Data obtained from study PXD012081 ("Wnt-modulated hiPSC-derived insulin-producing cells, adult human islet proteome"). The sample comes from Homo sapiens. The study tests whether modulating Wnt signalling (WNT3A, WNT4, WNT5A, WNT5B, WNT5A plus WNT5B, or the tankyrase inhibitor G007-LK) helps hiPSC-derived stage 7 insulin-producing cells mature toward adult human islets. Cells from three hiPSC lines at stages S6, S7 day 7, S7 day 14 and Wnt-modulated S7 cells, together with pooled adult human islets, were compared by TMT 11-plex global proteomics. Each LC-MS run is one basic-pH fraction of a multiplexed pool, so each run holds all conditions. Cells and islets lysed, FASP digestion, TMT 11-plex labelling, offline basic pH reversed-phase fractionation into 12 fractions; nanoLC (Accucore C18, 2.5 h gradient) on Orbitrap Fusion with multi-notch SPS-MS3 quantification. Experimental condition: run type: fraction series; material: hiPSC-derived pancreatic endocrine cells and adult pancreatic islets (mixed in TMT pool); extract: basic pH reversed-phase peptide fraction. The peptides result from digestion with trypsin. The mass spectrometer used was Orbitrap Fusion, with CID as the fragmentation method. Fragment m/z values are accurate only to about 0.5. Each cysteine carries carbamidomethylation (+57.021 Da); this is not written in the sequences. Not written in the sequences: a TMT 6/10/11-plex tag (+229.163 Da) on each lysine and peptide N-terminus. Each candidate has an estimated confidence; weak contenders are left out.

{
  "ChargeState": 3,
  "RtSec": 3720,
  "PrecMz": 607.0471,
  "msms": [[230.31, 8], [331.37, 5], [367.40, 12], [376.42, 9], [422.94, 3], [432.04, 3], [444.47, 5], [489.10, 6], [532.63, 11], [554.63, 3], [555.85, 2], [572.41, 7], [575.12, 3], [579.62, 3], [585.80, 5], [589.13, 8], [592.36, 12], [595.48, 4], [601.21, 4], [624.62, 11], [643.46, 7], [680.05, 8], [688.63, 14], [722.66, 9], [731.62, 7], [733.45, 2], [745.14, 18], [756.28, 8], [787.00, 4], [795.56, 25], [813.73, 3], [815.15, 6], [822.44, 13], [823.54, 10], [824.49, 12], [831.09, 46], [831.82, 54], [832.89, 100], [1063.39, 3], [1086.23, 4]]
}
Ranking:
1. TLQALSNEKK 99%
Chemical formula: C72[13C]12H146N17[15N]3O23
Calculated monoisotopic mass: 1818.1183 Da
Precursor mass error: +0.6 ppm
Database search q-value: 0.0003
Protein: Neuronal migration protein doublecortin (DCX, O43602)
Organism: Homo sapiens
Order not fixed by the main ion series: none
Fragment annotation:
mz,ion
376.42,y1
733.45,y2
367.40,y2²⁺
432.04,y3²⁺
489.10,y4²⁺
532.63,y5²⁺
589.13,y6²⁺
624.62,y7²⁺
688.63,y8²⁺
745.14,y9²⁺
331.37,b1
444.47,b2
572.41,b3
643.46,b4
722.66,b9²⁺
601.21,precursor-H2O³⁺